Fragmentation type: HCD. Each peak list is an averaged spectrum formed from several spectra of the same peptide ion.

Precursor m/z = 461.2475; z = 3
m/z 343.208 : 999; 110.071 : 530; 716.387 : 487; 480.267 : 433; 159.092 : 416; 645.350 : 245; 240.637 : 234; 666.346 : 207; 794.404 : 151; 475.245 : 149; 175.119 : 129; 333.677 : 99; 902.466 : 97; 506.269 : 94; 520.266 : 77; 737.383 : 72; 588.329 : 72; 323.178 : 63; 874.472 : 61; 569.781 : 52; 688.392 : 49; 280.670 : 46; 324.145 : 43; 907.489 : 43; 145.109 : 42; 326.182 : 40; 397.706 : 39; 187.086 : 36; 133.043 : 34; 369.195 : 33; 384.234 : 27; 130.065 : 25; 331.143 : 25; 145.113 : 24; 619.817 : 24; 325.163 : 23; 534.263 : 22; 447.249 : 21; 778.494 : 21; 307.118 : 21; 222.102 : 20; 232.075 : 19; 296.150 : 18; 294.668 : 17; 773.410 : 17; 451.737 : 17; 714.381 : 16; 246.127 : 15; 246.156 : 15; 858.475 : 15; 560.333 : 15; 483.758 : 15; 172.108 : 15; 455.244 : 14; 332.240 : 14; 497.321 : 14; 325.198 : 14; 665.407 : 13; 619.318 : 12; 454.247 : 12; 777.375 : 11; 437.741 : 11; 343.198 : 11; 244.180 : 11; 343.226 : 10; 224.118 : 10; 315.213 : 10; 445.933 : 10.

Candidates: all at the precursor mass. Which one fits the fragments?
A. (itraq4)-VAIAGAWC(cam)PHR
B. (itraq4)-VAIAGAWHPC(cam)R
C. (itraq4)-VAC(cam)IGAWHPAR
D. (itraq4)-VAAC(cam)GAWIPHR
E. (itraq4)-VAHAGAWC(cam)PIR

Answer C: (itraq4)-VAC(cam)IGAWHPAR.

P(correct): 99%
Fragment ions: 110.071 = immonium H, 133.043 = immonium C(cam), 145.109 = whole tag, 159.092 = immonium W, 172.108 = y3^2, 175.119 = y1, 232.075 = internal AC(cam), 240.637 = y4^2, 244.180 = b1, 246.156 = y2, 296.150 = internal WH-CO, 315.213 = b2, 324.145 = internal WH, 325.163 = y5-NH3^2, 325.198 = y3-H2O, 326.182 = y3-NH3, 331.143 = internal C(cam)IG, 333.677 = y5^2, 343.208 = y3, 369.195 = y6^2, 397.706 = y7^2, 447.249 = a3, 454.247 = y8^2, 455.244 = p-H2O^3, 475.245 = b3, 480.267 = y4, 520.266 = b8^2, 534.263 = y9^2, 560.333 = a4, 569.781 = y10^2, 588.329 = b4, 645.350 = b5, 666.346 = y5, 688.392 = a6, 716.387 = b6, 737.383 = y6, 777.375 = y7-NH3, 794.404 = y7, 874.472 = a7, 902.466 = b7, 907.489 = y8